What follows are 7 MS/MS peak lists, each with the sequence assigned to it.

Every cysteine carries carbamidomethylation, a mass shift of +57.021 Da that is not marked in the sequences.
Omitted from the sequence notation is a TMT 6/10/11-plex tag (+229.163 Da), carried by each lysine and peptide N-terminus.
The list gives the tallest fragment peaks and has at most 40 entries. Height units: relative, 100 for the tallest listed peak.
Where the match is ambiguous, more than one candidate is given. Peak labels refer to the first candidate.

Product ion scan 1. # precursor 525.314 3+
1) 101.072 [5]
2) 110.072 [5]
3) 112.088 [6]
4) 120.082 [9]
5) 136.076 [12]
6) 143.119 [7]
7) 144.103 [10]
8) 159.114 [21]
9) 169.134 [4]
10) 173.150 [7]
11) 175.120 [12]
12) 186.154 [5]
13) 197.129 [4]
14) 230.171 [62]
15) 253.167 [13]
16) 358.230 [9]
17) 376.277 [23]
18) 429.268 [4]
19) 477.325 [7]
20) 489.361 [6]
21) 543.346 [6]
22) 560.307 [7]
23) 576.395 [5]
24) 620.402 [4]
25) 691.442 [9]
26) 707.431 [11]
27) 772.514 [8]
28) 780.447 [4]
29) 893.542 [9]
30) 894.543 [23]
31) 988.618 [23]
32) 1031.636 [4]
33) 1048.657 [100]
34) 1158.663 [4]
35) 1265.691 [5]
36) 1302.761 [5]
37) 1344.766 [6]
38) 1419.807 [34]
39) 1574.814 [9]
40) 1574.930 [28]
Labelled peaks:
175.120	y1 +R
1158.663	y8
1302.761	b8
101.072	Imm-Q
112.088	Imm-R-NH3
230.171	cleaved tag
Candidate: SVCGQALKPR
Confidence: very likely
Lower-ranked matches: none in contention
Intensity explained: 18%
Order taken from the database: S1-V2, C3-K8

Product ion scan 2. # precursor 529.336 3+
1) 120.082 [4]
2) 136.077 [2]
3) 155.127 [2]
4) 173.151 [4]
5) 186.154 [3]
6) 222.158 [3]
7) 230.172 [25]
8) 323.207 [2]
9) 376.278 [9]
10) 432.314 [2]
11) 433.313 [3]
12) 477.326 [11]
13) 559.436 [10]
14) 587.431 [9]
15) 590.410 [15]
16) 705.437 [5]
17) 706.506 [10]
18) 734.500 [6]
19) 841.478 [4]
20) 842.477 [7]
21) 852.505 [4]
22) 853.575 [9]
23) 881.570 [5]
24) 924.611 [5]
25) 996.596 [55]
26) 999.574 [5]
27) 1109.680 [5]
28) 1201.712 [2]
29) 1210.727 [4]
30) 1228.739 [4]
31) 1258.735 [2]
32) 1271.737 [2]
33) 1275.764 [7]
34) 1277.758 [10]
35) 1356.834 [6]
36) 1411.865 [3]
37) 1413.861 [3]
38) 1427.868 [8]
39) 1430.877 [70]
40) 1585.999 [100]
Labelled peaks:
376.278	y1 +K
477.326	y2 +T
590.410	y3 +I
705.437	y4 +D
852.505	y5 +F
999.574	y6 +F
587.431	b1 +K
734.500	b2 +F
881.570	b3 +F
996.596	b4 +D
1109.680	b5 +I
1210.727	b6 +T
559.436	a1
706.506	a2
853.575	a3
1585.999	p
120.082	Imm-F
230.172	cleaved tag
Candidate: KFFDITK
Confidence: near certain
Lower-ranked matches: none in contention
Intensity explained: 65%
Order taken from the database: none

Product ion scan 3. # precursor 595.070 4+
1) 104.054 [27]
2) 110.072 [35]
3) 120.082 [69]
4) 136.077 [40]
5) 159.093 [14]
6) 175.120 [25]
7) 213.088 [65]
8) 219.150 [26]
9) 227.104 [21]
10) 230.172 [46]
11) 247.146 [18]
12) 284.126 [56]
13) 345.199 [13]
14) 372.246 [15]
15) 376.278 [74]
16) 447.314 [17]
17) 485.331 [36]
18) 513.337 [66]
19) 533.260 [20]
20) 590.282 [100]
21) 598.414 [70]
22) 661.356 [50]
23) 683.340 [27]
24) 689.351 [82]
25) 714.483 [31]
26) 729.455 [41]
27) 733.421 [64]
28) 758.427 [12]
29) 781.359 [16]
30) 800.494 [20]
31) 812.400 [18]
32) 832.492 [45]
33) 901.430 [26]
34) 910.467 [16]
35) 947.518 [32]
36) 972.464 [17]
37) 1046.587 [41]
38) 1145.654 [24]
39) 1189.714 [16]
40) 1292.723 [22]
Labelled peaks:
376.278	y1 +K
513.337	y2 +H
733.421	y4 +GY
832.492	y5 +V
947.518	y6 +D
1046.587	y7 +V
1145.654	y8 +V
1292.723	y9 +F
345.199	b1 +D
533.260	b3 +MG
590.282	b4 +G
689.351	b5 +V
901.430	b7 +PD
972.464	b8 +A
661.356	a5
213.088	PD internal
219.150	FV-CO internal
247.146	FV internal
284.126	PDA internal
104.054	Imm-M
110.072	Imm-H
120.082	Imm-F
136.077	Imm-Y
230.172	cleaved tag
Candidate: DMGGVPDAIFVVDVGYHK
Confidence: near certain
Lower-ranked matches: none in contention
Intensity explained: 73%
Order taken from the database: M2-G3, P6-D7, G15-Y16

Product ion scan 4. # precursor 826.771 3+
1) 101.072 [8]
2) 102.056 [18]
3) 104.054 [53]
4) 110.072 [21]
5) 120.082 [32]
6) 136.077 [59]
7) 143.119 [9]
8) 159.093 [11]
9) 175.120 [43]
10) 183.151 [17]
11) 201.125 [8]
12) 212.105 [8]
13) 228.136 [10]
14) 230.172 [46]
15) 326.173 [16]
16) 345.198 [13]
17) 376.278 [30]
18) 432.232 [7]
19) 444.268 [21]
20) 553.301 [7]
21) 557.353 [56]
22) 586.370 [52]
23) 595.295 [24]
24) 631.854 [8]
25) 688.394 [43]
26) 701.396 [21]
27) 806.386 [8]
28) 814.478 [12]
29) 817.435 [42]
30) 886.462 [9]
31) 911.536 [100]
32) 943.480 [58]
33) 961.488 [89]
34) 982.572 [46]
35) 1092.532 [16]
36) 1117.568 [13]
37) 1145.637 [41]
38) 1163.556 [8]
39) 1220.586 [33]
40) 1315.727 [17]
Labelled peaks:
175.120	y1 +R
586.370	y5
701.396	y6 +D
814.478	y7 +I
911.536	y8 +P
982.572	y9 +A
1145.637	y10 +Y
345.198	b1 +D
444.268	b2 +V
557.353	b3 +L
688.394	b4 +M
817.435	b5 +E
961.488	b7 +SG
1092.532	b8 +M
1220.586	b10 +AG
886.462	b6-H2O
943.480	b7-H2O
228.136	LN internal
326.173	PID internal
553.301	PIDLN internal
102.056	Imm-E
104.054	Imm-M
136.077	Imm-Y
230.172	cleaved tag
Candidate: DVLMESGMAGLYAPIDLNIAR
Confidence: near certain
Lower-ranked matches: none in contention
Intensity explained: 80%
Order taken from the database: S6-G7, A9-G10, L17-A20

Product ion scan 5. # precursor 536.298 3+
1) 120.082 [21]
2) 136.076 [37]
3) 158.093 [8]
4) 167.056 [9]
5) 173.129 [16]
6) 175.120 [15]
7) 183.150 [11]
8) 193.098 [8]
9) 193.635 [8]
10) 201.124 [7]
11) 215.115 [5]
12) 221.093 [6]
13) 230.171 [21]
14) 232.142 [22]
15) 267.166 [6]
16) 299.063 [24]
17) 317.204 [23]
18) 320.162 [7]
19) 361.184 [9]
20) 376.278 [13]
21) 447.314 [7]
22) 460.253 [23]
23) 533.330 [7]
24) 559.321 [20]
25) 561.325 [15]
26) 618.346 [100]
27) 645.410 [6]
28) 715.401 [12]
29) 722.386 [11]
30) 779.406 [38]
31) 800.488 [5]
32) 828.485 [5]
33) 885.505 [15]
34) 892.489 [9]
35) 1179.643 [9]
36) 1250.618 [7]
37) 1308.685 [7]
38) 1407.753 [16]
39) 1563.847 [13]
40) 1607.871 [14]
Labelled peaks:
175.120	y1 +R
232.142	y2 +G
361.184	y3 +E
460.253	y4 +V
559.321	y5 +V
722.386	y6 +Y
779.406	y7 +G
892.489	y8 +L
317.204	b1 +S
561.325	b3 +PF
618.346	b4 +G
715.401	b5 +P
828.485	b6 +L
885.505	b7 +G
158.093	y1-NH3
215.115	y2-NH3
533.330	a3
800.488	a6
193.098	GY-CO internal
221.093	GY internal
320.162	GYV internal
120.082	Imm-F
136.076	Imm-Y
230.171	cleaved tag
Candidate: SPFGPLGYVVEGR
Confidence: near certain
Lower-ranked matches: none in contention
Intensity explained: 72%
Order taken from the database: P2-F3

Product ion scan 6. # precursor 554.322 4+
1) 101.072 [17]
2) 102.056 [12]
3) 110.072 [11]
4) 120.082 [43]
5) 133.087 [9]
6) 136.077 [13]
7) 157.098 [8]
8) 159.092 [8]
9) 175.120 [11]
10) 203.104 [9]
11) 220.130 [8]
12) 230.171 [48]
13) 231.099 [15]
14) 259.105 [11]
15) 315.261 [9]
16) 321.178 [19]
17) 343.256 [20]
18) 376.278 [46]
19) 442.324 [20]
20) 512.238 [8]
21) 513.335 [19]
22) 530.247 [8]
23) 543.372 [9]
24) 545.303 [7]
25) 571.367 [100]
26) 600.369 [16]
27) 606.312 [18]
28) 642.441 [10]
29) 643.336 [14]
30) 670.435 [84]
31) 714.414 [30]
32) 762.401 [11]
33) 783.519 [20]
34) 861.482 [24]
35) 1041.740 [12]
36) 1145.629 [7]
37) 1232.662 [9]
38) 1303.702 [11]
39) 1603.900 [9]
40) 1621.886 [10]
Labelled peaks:
376.278	y1 +K
513.335	y2 +H
600.369	y3 +S
714.414	y4 +N
861.482	y5 +F
1145.629	y8 +GNL
1232.662	y9 +S
1303.702	y10 +A
343.256	b1 +I
442.324	b2 +V
571.367	b3 +E
670.435	b4 +V
783.519	b5 +L
315.261	a1
543.372	a3
642.441	a4
259.105	SGN internal
101.072	Imm-Q
102.056	Imm-E
110.072	Imm-H
120.082	Imm-F
230.171	cleaved tag
Candidate: IVEVLQASGNLFNSHK
Confidence: near certain
Lower-ranked matches: none in contention
Intensity explained: 74%
Order taken from the database: G9-L11

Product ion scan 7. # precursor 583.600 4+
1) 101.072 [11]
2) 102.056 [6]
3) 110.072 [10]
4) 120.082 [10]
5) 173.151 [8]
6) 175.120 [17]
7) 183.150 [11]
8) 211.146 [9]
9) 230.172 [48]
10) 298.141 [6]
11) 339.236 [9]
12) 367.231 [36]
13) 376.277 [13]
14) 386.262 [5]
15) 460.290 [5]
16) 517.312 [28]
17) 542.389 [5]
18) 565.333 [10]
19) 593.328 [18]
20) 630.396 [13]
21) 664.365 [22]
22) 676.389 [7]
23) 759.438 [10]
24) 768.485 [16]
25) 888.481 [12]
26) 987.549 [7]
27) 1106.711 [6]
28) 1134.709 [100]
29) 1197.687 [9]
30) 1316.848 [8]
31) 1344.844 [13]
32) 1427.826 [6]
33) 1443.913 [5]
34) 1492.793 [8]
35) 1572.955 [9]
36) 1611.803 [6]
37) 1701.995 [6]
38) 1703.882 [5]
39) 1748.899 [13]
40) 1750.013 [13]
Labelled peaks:
175.120	y1 +R
460.290	y4 +TLA
517.312	y5 +G
630.396	y6 +L
759.438	y7 +E
888.481	y8 +E
987.549	y9 +V
1197.687	y11 +PL
367.231	b1 +H
593.328	b3 +PE
664.365	b4 +A
1134.709	b6 +LK
1344.844	b8 +PL
1443.913	b9 +V
1572.955	b10 +E
1701.995	b11 +E
339.236	a1
565.333	a3
1106.711	a6
1316.848	a8
183.150	PL-CO internal
211.146	PL internal
298.141	PEA internal
542.389	ALK internal
768.485	PEALK internal
102.056	Imm-E
110.072	Imm-H
230.172	cleaved tag
Candidate: HPEALKPLVEELGTLAR
Confidence: near certain
Lower-ranked matches: none in contention
Intensity explained: 81%
Order taken from the database: P2-E3, L5-K6, P7-L8, T14-A16

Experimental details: Derived from Cupriavidus necator H16. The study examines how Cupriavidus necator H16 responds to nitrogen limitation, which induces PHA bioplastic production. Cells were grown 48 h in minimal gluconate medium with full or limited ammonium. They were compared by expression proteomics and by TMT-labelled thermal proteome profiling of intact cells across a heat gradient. The peptides come from proteins digested with trypsin. The instrument used was Q Exactive. Peaks come from MaxQuant's processed lists, in which most multiply charged fragments are given as 1+.